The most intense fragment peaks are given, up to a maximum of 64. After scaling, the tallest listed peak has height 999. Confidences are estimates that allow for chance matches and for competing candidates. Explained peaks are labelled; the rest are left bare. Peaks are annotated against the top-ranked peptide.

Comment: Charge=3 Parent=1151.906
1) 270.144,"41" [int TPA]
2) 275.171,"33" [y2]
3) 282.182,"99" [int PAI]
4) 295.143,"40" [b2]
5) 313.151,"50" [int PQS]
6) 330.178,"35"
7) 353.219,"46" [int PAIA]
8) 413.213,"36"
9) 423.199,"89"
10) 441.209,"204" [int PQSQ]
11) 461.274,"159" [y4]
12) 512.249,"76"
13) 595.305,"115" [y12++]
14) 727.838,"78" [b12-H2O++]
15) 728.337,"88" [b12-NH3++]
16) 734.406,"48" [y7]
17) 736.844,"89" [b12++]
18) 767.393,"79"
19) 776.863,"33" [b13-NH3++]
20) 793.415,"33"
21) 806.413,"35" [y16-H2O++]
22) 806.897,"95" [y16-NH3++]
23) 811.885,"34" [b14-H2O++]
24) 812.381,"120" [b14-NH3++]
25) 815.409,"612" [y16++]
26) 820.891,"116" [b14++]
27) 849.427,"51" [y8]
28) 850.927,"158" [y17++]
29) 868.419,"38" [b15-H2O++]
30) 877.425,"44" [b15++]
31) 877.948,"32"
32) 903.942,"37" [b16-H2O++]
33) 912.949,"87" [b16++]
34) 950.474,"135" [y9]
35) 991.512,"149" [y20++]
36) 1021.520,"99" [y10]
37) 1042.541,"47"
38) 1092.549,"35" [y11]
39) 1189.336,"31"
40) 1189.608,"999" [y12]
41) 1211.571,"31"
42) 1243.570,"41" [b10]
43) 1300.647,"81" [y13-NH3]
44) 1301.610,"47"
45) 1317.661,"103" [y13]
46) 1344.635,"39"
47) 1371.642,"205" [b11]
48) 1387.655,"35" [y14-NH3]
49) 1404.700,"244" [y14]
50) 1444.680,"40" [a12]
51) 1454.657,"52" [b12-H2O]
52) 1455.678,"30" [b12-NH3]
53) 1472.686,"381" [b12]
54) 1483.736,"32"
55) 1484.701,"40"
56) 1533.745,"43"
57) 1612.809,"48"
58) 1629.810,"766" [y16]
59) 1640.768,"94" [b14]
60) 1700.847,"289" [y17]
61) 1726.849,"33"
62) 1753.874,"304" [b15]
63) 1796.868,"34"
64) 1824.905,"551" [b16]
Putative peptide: FFNEVFRDSTQTPAIAPQSQPAATDSSVSVQK
Confidence: 99%
PTMs: none
Calculated mass: 3452.6848 Da
Bonds covered: 17 of 31
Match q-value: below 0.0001
Measured neutral mass: 3452.696 Da
Residues the ladder does not order: N3-T10, P13-A14, P17-Q18, S26-V28, S29-V30, Q31-K32

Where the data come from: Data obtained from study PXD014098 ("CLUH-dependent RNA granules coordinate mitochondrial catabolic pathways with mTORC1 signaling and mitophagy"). Sample origin: Mus musculus. Sample details: material: primary hepatocytes; genotype: liver-specific Cluh knockout. Enzymatic digestion was performed using trypsin. Instrument: Q Exactive; fragmentation: HCD.